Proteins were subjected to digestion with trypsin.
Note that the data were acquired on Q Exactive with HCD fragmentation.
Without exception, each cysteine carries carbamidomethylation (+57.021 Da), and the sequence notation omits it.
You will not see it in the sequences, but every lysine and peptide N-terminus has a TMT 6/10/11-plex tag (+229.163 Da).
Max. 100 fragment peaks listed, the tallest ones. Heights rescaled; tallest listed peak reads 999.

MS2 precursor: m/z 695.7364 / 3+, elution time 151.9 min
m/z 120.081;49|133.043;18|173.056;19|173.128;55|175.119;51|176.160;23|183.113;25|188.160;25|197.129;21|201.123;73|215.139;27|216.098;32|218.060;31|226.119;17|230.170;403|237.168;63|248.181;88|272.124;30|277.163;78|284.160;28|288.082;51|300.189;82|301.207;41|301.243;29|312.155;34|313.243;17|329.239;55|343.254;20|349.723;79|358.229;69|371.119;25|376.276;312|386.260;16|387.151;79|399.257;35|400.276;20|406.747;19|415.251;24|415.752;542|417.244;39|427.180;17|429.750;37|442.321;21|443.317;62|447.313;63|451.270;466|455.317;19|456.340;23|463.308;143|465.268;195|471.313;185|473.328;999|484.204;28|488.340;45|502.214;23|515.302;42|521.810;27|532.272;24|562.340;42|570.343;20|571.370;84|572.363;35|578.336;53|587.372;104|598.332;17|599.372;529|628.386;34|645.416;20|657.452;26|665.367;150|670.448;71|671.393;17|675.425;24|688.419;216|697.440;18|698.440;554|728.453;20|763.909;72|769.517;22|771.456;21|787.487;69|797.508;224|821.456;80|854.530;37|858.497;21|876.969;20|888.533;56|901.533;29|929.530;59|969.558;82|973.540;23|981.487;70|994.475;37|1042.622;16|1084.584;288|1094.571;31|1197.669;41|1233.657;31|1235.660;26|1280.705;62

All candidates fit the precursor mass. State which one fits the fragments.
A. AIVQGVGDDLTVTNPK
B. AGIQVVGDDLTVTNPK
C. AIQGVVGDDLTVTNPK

B (AGIQVVGDDLTVTNPK). b and y ions matched to peaks: 14 for A, 17 for B and 15 for C.

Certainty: 99%
Peak labels: 173.056: int(GD), 173.128: int(TV-CO), 183.113: int(TV-H2O), 197.129: int(LT-H2O), 201.123: int(TV), 215.139: int(LT), 216.098: int(TN), 230.170: whole tag, 237.168: y(2) 2+, 272.124: int(VGD), 288.082: int(GDD), 301.207: b(1), 358.229: b(2), 376.276: y(1), 387.151: int(VGDD), 443.317: a(3), 455.317: y(2)-H2O, 471.313: b(3), 473.328: y(2), 570.343: y(3)-NH3, 587.372: y(3), 599.372: b(4), 670.448: a(5), 671.393: y(4)-NH3, 688.419: y(4), 698.440: b(5), 769.517: a(6), 787.487: y(5), 797.508: b(6), 854.530: b(7), 888.533: y(6), 969.558: b(8), 1084.584: b(9), 1197.669: b(10), 1280.705: b(11)-H2O